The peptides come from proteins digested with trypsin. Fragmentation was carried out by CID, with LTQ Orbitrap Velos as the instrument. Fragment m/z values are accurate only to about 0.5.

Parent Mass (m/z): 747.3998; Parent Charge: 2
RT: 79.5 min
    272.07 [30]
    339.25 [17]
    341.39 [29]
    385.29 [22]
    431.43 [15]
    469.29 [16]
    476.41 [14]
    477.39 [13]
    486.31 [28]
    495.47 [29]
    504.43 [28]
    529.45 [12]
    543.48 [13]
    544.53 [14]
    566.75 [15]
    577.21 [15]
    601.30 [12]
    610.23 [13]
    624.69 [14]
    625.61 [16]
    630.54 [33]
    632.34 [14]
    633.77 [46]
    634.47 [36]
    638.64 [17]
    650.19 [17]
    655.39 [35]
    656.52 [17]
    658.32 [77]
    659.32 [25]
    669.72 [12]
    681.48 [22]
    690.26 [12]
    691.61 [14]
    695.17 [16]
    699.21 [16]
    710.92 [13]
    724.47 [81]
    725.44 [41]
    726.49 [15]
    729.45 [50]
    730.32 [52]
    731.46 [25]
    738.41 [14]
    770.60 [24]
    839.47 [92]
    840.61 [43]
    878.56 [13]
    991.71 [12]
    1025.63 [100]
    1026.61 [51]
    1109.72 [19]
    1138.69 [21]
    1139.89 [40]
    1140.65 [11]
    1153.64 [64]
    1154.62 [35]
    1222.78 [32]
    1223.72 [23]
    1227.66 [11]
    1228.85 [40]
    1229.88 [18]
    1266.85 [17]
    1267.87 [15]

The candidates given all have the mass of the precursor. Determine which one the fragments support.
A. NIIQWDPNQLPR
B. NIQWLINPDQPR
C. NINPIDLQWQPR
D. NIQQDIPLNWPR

A fits best. Ion matches (b and y): 16 for A, 10 for B, 6 for C and 6 for D.

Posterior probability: 0.99
Fragment ions: 341.39 b3+, 385.29 y3+, 469.29 b4+, 633.77 y10++, 655.39 b5+, 656.52 b5+ 13C, 724.47 y6+, 725.44 y6+ 13C, 738.41 prec-H2O++, 839.47 y7+, 840.61 y7+ 13C, 1025.63 y8+, 1026.61 y8+ 13C, 1109.72 b9+, 1153.64 y9+, 1154.62 y9+ 13C, 1222.78 b10+, 1223.72 b10+ 13C, 1266.85 y10+, 1267.87 y10+ 13C